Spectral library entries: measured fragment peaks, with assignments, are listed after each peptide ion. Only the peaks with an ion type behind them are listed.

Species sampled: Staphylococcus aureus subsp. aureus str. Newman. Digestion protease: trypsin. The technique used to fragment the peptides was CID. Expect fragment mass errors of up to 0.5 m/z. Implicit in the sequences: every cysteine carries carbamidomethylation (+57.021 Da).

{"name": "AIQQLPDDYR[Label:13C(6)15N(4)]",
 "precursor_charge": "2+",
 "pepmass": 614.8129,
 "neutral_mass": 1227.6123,
 "mz": [313.2, 348.2, 424.2, 441.2, 463.3, 513.9, 522.7, 526.4, 536.4, 537.4, 554.3, 555.3, 579.4, 606.0, 675.4, 788.5, 881.6, 899.6, 916.5],
 "intensity": [4, 8, 3, 7, 2, 26, 24, 6, 3, 11, 43, 1, 3, 8, 100, 18, 3, 2, 18],
 "ann": ["b(3)", "y(2)", "b(4)-NH3", "b(4)", "y(3)", "y(8)-H2O²⁺", "y(8)²⁺", "a(5)", "b(5)-H2O", "b(5)-NH3", "b(5)", "b(5) M+1", "y(9)²⁺", "precursor-H2O²⁺", "y(5)", "y(6)", "b(8)", "y(7)-NH3", "y(7)"]}
Probability: 99%

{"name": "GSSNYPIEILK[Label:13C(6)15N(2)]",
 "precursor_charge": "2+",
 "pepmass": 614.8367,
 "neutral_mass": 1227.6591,
 "mz": [268.2, 381.3, 491.3, 492.2, 509.2, 533.9, 542.8, 588.4, 605.8, 719.5, 720.6, 721.5, 848.3, 883.7, 944.6, 961.7, 997.7, 1057.6, 1074.7],
 "intensity": [9, 4, 9, 13, 20, 36, 12, 15, 74, 10, 100, 3, 3, 23, 4, 10, 5, 4, 5],
 "ann": ["y(2)", "y(3)", "b(5)-H2O", "b(5)-NH3", "b(5)", "y(9)-H2O²⁺", "y(9)²⁺", "b(6)-H2O", "precursor-H2O²⁺", "b(7)", "y(6)", "y(6) M+1", "b(8)", "y(7)", "b(9)-NH3", "b(9)", "y(8)", "b(10)-NH3", "b(10)"]}
Probability: 99%

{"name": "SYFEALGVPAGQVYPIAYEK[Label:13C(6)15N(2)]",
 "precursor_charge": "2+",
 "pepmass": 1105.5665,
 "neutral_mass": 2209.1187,
 "mz": [447.3, 509.3, 580.3, 693.5, 711.4, 728.5, 750.4, 768.5, 807.1, 839.5, 849.7, 850.7, 867.5, 868.6, 891.5, 990.7, 1175.7, 1176.6, 1343.8, 1344.8, 1482.9, 1499.9, 1500.8],
 "intensity": [3, 2, 6, 8, 5, 9, 18, 4, 2, 8, 13, 4, 25, 14, 7, 3, 5, 4, 100, 88, 9, 11, 10],
 "ann": ["y(3)", "b(4)-H2O", "b(5)-H2O", "b(6)-H2O", "b(6)", "y(6)", "b(7)-H2O", "b(7)", "y(15)²⁺", "a(8)", "b(8)-H2O", "b(8)-H2O M+1", "b(8)", "b(8) M+1", "y(7)", "y(8)", "y(10)", "y(10) M+1", "y(12)", "y(12) M+1", "b(14) or y(14)-NH3", "y(14)", "y(14) M+1"]}
Probability: 99%